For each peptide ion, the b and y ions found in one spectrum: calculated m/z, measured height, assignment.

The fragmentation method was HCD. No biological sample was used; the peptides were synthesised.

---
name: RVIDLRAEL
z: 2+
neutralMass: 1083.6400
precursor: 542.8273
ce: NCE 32
mz_array: [928.546, 829.478, 716.394, 601.367, 597.372, 488.283, 484.288, 477.280, 412.759, 377.240, 369.261, 332.182, 256.177, 132.102]
intensity_array: [8, 7, 5, 94, 4, 16, 100, 15, 3, 11, 3, 1, 2, 3]
ann: ["y_8+", "y_7+", "y_6+", "y_5+", "b_5+", "y_4+", "b_4+", "b_8++", "b_7++", "b_6++", "b_3+", "y_3+", "b_2+", "y_1+"]

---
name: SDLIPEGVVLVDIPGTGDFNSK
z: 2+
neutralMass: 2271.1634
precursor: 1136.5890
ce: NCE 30
mz_array: [1843.944, 1617.848, 1461.758, 1362.690, 1249.606, 1237.667, 1150.537, 1122.641, 1035.510, 1023.572, 922.427, 910.488, 825.374, 811.420, 809.428, 768.352, 712.351, 667.305, 610.283, 495.256, 429.234, 348.188, 316.150, 234.145, 203.066]
intensity_array: [6, 2, 11, 15, 17, 1, 24, 1, 22, 2, 100, 5, 4, 5, 15, 3, 1, 5, 1, 7, 6, 4, 57, 2, 7]
ann: ["y_18+", "y_16+", "y_14+", "y_13+", "y_12+", "b_12+", "y_11+", "b_11+", "y_10+", "b_10+", "y_9+", "b_9+", "y_8+", "b_8+", "y_16++", "y_7+", "b_7+", "y_6+", "y_5+", "y_4+", "b_4+", "y_3+", "b_3+", "y_2+", "b_2+"]

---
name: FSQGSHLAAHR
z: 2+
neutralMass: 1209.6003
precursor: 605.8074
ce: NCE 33
mz_array: [1036.496, 976.507, 899.437, 848.449, 791.427, 757.363, 704.395, 644.279, 567.336, 532.273, 488.757, 454.252, 424.728, 383.215, 352.701, 312.178, 175.119]
intensity_array: [13, 31, 12, 100, 25, 28, 44, 15, 63, 100, 32, 80, 23, 53, 18, 26, 79]
ann: ["b_10+", "y_9+", "b_9+", "y_8+", "y_7+", "b_7+", "y_6+", "b_6+", "y_5+", "y_10++", "y_9++", "y_4+", "y_8++", "y_3+", "y_6++", "y_2+", "y_1+"]

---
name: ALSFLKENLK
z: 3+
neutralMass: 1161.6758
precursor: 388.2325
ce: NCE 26
mz_array: [978.562, 903.493, 891.530, 744.461, 631.377, 546.327, 503.282, 489.785, 446.269, 419.229, 374.240, 372.734, 316.192, 272.160, 260.197, 185.128, 147.113]
intensity_array: [1, 1, 3, 20, 18, 25, 10, 100, 16, 1, 3, 11, 1, 1, 2, 10, 7]
ann: ["y_8+", "b_8+", "y_7+", "y_6+", "y_5+", "y_9++", "y_4+", "y_8++", "y_7++", "b_4+", "y_3+", "y_6++", "y_5++", "b_3+", "y_2+", "b_2+", "y_1+"]

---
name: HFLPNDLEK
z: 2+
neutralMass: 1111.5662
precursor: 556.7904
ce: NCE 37
mz_array: [975.515, 966.468, 837.425, 828.446, 724.341, 715.362, 618.309, 609.314, 504.266, 495.271, 398.219, 389.239, 362.674, 305.161, 285.135, 276.155, 248.139, 147.113]
intensity_array: [15, 2, 5, 29, 37, 75, 8, 9, 11, 2, 43, 17, 5, 2, 100, 16, 3, 31]
ann: ["y_8+", "b_8+", "b_7+", "y_7+", "b_6+", "y_6+", "y_5+", "b_5+", "y_4+", "b_4+", "b_3+", "y_3+", "b_6++", "b_5++", "b_2+", "y_2+", "b_4++", "y_1+"]

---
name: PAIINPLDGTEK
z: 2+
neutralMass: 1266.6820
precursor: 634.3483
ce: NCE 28
mz_array: [1170.636, 1099.599, 986.515, 873.431, 834.472, 759.388, 662.336, 550.303, 549.251, 509.308, 493.761, 437.219, 434.225, 395.265, 282.181, 276.155, 169.097, 147.113]
intensity_array: [21, 37, 75, 91, 6, 98, 7, 4, 10, 26, 2, 2, 27, 29, 100, 3, 99, 14]
ann: ["y_11+", "y_10+", "y_9+", "y_8+", "b_8+", "y_7+", "y_6+", "y_10++", "y_5+", "b_5+", "y_9++", "y_8++", "y_4+", "b_4+", "b_3+", "y_2+", "b_2+", "y_1+"]